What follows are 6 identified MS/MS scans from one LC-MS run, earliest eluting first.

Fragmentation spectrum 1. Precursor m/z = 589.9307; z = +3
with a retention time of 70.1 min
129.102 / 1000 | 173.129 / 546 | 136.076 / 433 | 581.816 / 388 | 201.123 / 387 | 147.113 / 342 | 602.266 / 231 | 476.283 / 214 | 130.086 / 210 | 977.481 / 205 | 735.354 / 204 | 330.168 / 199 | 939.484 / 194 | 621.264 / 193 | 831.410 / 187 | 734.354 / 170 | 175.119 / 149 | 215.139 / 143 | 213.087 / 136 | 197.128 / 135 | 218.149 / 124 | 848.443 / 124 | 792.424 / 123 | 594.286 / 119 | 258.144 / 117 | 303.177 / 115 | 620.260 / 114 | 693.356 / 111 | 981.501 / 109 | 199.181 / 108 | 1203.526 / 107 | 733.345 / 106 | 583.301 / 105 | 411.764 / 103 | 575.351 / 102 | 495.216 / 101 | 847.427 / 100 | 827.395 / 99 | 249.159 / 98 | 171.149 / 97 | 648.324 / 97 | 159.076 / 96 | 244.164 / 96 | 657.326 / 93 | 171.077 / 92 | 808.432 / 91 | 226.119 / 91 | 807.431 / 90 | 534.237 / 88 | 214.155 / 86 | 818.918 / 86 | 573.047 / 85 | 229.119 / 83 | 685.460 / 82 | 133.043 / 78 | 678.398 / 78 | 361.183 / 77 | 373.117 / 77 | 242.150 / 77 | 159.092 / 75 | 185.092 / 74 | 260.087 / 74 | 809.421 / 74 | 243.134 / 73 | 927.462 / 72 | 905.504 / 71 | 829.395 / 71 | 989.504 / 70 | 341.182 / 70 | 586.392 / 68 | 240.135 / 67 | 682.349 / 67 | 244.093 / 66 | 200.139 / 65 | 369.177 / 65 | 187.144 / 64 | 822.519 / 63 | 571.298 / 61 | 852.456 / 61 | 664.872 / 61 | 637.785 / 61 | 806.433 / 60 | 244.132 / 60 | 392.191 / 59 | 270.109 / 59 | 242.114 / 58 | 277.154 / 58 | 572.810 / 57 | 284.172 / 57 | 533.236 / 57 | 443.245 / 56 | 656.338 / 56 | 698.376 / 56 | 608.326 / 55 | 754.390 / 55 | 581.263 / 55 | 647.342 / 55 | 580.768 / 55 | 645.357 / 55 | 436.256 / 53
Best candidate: TGFSTAPDC[+57.0215]PYTHWK
ID confidence: firm
Elemental formula: C80H110N20O24S
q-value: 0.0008
Peak annotations:
y(1)-H2O	129.102
Y immonium	136.076
y(1)	147.113
y(9)^2	602.266
y(1)-NH3	130.086
y(6)	831.410
y(9)	1203.526
b(2)	159.076
C(cam) immonium	133.043
W immonium	159.092
y(4)	571.298
y(10)^2	637.785

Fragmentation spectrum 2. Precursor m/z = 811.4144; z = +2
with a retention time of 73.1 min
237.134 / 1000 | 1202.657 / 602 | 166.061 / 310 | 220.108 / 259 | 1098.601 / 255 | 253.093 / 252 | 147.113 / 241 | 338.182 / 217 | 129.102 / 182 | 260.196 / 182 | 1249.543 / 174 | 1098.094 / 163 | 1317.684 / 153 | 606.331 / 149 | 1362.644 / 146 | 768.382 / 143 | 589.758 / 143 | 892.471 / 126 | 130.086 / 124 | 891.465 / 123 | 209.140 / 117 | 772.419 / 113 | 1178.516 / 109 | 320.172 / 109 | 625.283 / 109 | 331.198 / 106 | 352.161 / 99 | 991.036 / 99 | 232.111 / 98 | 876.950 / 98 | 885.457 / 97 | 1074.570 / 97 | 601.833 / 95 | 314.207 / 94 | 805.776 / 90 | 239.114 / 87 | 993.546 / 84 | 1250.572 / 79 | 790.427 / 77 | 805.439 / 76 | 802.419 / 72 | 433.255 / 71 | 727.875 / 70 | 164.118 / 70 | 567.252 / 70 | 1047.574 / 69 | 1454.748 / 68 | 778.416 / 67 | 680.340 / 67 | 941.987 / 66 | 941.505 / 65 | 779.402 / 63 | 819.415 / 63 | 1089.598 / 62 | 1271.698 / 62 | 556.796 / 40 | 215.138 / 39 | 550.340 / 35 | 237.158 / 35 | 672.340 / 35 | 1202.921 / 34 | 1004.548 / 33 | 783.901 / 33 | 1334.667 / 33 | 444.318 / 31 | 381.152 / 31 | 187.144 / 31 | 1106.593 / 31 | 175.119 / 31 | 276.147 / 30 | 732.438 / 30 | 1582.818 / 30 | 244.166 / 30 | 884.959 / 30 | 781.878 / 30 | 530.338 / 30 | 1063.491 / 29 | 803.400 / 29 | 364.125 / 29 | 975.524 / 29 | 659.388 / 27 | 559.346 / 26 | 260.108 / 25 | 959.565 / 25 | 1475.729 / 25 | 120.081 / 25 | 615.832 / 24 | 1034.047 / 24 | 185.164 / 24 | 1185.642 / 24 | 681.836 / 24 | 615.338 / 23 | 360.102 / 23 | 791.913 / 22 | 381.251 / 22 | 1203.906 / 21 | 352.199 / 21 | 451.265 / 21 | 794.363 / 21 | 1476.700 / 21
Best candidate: RPYSPAFEDDAIIK
ID confidence: firm
Elemental formula: C74H112N18O23
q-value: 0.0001
Peak annotations:
b(2)-NH3	237.134
y(1)	147.113
y(1)-H2O	129.102
y(2)	260.196
b(11)	1249.543
b(12)	1362.644
b(10)^2	589.758
y(1)-NH3	130.086
b(10)	1178.516
b(11)^2	625.283
parent-H2O^2	802.419
b(7)	819.415
b(6)	672.340
y(4)	444.318
b(9)	1063.491
y(7)	803.400
y(5)	559.346
b(13)	1475.729
F immonium	120.081
internal-EDD	360.102

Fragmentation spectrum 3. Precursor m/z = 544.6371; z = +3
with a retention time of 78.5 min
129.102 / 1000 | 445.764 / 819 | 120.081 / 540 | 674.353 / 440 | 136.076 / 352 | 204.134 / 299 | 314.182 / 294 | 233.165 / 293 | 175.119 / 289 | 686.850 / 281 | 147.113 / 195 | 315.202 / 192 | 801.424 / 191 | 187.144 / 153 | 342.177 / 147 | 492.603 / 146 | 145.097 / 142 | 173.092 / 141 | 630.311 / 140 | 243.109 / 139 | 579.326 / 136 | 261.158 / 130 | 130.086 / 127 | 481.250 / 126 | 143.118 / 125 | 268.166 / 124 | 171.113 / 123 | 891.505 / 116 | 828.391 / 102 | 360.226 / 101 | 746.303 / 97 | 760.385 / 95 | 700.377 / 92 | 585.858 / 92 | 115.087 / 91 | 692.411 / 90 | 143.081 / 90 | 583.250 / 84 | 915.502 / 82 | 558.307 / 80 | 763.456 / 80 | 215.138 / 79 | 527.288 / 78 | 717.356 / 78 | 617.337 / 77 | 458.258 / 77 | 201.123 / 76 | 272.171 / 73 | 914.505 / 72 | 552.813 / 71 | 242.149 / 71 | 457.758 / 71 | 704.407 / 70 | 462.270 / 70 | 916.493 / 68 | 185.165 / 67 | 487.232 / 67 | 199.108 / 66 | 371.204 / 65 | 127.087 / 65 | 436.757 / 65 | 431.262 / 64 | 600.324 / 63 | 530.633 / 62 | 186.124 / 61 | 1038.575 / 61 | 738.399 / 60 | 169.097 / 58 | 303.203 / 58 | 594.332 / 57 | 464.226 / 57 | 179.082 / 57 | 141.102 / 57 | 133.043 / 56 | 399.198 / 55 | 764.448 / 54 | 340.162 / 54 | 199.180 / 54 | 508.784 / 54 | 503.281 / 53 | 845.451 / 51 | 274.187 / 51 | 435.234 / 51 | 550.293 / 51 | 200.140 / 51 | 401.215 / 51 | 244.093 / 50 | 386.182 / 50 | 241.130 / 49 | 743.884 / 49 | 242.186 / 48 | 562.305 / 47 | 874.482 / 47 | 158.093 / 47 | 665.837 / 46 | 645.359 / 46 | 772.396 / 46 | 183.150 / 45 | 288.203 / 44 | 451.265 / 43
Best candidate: KGSAHIFQALQYLR
ID confidence: firm
Elemental formula: C75H118N22O19
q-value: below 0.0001
Peak annotations:
F immonium	120.081
Y immonium	136.076
y(1)	175.119
y(4)	579.326
b(5)	481.250
y(7)	891.505
y(5)	692.411
y(6)	763.456
b(10)^2	527.288
b(7)^2	371.204
b(2)	186.124
y(8)	1038.575
b(2)-NH3	169.097
b(6)	594.332
b(5)-NH3	464.226
b(8)^2	435.234
b(5)^2	241.130
y(13)-NH3^2	743.884
y(4)-NH3	562.305
y(7)-NH3	874.482
y(1)-NH3	158.093
y(2)	288.203
y(3)	451.265

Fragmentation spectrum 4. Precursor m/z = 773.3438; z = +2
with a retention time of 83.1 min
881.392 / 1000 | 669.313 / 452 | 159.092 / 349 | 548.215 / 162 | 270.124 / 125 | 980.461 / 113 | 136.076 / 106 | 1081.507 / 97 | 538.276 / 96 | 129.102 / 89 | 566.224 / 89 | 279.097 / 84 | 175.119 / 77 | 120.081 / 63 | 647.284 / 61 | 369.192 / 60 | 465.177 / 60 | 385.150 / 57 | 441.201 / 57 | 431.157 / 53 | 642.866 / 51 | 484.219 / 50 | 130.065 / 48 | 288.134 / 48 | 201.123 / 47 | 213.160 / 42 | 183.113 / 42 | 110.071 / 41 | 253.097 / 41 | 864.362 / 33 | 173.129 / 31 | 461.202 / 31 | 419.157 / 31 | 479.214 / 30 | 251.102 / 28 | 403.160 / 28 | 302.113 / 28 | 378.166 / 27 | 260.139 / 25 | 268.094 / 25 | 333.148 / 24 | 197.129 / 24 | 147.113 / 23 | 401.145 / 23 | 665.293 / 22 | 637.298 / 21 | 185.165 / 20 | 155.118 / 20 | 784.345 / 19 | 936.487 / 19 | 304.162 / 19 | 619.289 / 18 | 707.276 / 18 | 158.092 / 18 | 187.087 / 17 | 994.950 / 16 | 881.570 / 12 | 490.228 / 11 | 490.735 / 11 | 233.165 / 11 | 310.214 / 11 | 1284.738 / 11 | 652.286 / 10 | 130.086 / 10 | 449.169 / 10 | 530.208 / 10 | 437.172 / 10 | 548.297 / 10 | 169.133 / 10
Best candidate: YDWTVPDMPHER
ID confidence: firm
Elemental formula: C69H96N18O21S
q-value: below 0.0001
Peak annotations:
y(7)	881.392
y(5)	669.313
W immonium	159.092
b(4)-H2O	548.215
internal-WT-H2O	270.124
y(8)	980.461
Y immonium	136.076
y(9)	1081.507
y(4)	538.276
b(4)	566.224
b(2)	279.097
y(1)	175.119
b(5)-H2O	647.284
b(3)	465.177
internal-DWT-H2O	385.150
y(7)^2	441.201
internal-WT	288.134
internal-TV	201.123
internal-TV-H2O	183.113
H immonium	110.071
y(7)-NH3	864.362
internal-TV-CO	173.129
a(2)	251.102
internal-DWT	403.160
internal-DW	302.113
internal-WT-CO	260.139
internal-VP	197.129
b(5)	665.293
a(5)	637.298
y(6)	784.345
y(2)	304.162
y(1)-NH3	158.092
y(8)^2	490.735
y(5)-NH3	652.286
internal-VP-CO	169.133

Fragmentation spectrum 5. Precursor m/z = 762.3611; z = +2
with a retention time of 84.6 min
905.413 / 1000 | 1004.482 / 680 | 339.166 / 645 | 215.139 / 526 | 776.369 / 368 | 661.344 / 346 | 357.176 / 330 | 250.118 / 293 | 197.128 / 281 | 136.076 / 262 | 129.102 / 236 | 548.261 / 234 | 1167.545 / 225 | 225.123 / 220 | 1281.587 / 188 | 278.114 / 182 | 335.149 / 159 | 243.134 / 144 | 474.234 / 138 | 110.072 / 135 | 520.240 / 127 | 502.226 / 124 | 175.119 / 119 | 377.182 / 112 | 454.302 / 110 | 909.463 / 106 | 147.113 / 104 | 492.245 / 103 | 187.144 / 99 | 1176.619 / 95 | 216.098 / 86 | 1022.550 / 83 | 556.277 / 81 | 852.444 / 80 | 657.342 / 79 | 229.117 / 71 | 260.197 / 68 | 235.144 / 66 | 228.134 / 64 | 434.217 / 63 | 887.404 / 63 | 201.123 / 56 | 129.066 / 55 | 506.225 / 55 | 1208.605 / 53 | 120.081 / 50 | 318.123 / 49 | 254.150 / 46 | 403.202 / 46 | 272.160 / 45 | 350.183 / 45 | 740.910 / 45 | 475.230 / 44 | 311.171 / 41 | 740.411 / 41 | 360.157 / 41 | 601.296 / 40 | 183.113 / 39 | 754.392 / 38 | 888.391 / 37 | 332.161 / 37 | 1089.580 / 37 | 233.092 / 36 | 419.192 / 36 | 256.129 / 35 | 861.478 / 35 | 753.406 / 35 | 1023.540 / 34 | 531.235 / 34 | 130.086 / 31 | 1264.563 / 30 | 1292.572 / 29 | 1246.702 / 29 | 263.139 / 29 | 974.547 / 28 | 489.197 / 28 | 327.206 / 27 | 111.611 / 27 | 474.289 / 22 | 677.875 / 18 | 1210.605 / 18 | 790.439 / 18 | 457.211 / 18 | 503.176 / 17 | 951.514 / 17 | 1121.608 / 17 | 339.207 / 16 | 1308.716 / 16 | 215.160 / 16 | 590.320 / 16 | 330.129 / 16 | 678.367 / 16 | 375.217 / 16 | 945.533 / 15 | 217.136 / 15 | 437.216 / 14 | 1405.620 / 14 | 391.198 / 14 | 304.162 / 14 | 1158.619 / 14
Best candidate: EINYVEDINVC[+57.0215]R
ID confidence: firm
Elemental formula: C64H102N18O23S
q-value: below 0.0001
Peak annotations:
y(7)	905.413
y(8)	1004.482
b(3)-H2O	339.166
a(2)	215.139
y(6)	776.369
y(5)	661.344
b(3)	357.176
internal-NY-CO	250.118
Y immonium	136.076
y(4)	548.261
y(9)	1167.545
b(2)-H2O	225.123
y(10)	1281.587
internal-NY	278.114
y(2)	335.149
b(2)	243.134
b(4)	520.240
b(4)-H2O	502.226
y(1)	175.119
internal-NYV	377.182
a(4)	492.245
internal-VE	229.117
internal-YV-CO	235.144
internal-IN	228.134
y(3)	434.217
y(7)-H2O	887.404
internal-VE-CO	201.123
internal-NYVE	506.225
y(2)-NH3	318.123
b(5)-H2O	601.296
y(7)-NH3	888.391
y(4)-NH3	531.235
y(10)-NH3	1264.563
internal-YV	263.139
internal-INY	391.198

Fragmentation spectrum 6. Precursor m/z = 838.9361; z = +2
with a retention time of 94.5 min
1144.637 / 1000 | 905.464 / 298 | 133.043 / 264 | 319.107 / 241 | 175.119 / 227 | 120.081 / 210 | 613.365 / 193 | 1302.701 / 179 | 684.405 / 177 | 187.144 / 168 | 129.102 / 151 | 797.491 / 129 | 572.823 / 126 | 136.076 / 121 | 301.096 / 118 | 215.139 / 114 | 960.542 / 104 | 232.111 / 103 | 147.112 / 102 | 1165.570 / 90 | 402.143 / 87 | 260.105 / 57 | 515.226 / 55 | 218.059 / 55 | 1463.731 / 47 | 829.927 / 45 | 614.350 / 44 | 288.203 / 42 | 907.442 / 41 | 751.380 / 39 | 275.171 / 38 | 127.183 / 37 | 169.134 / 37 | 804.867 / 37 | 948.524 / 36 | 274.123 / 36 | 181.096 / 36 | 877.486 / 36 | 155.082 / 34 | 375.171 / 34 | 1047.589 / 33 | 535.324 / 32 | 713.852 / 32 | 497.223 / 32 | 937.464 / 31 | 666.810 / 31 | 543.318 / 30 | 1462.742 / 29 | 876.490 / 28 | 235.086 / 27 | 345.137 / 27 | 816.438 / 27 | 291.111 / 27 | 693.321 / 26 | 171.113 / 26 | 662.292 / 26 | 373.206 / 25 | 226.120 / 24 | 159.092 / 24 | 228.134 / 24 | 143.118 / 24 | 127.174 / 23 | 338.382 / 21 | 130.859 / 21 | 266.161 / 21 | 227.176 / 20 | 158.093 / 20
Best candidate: TLC[+57.0215]GTPSYLAPEVLR
ID confidence: firm
Elemental formula: C74H121N19O23S
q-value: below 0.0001
Peak annotations:
y(10)	1144.637
C(cam) immonium	133.043
internal-C[+57.0215]GT	319.107
y(1)	175.119
y(5)	613.365
y(12)	1302.701
y(6)	684.405
a(2)	187.144
y(7)	797.491
y(10)^2	572.823
Y immonium	136.076
internal-C[+57.0215]GT-H2O	301.096
b(2)	215.139
y(8)	960.542
b(5)-H2O	515.226
internal-C[+57.0215]G	218.059
parent-H2O^2	829.927
y(11)-H2O^2	614.350
y(2)	288.203
internal-LC[+57.0215]	274.123
b(3)	375.171
y(9)	1047.589
y(13)	1462.742
y(1)-NH3	158.093

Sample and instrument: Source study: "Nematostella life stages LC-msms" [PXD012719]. Derived from Nematostella vectensis. The proteins had been digested by trypsin. Spectra were acquired by HCD fragmentation; the instrument was Q Exactive.